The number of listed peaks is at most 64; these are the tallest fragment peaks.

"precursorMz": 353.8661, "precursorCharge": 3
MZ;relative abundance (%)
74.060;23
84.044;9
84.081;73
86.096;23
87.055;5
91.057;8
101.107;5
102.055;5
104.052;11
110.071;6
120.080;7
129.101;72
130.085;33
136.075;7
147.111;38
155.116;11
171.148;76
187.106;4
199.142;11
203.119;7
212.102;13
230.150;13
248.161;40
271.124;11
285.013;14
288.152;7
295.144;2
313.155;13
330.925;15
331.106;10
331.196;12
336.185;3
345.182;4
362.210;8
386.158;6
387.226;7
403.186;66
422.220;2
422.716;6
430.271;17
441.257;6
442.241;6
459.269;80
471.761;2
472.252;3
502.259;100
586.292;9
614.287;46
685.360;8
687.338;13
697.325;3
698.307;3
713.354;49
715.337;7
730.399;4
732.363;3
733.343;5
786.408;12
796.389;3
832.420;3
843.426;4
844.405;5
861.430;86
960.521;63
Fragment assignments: y1 +K 147.11, y1(2+) 74.06, y2 +T 248.16, y3 +N 362.21, y4 +P 459.27, y6 +RD 730.40, y7 +M 861.43, y8 +V 960.52, b2 +VV 199.14, y1-H2O 129.10, y1-NH3 130.09, y2-H2O 230.15, y3-NH3 345.18, y4-H2O 441.26, y4-NH3 442.24, y6-NH3 713.35, y7-H2O 843.43, y7-NH3 844.41, y7-H2O(2+) 422.22, y7-NH3(2+) 422.72, y8-H2O(2+) 471.76, y8-NH3(2+) 472.25, a2 171.15, int PN 212.10, int MR 288.15, int PNT-H2O 295.14, int PNT 313.16, int VMR 387.23, immonium K-NH3 84.08, immonium N 87.06, immonium K 101.11, immonium M 104.05
Interpretation: VVMRDPNTK
Confidence: near certain, 99%
Modifications: none; Formula: C44H78N14O14S; Precursor mass error: +20.9 ppm; Cleavages seen: 7 of 8; Neutral mass: 1058.576 Da; Order not shown by the fragments: R4-D5

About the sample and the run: Derived from Homo sapiens. Sample details: material: leukemic blasts; clinical group: acute myeloid leukemia; extract: MHC class I peptides. The peptides were measured without protease digestion. The instrument was Q Exactive HF.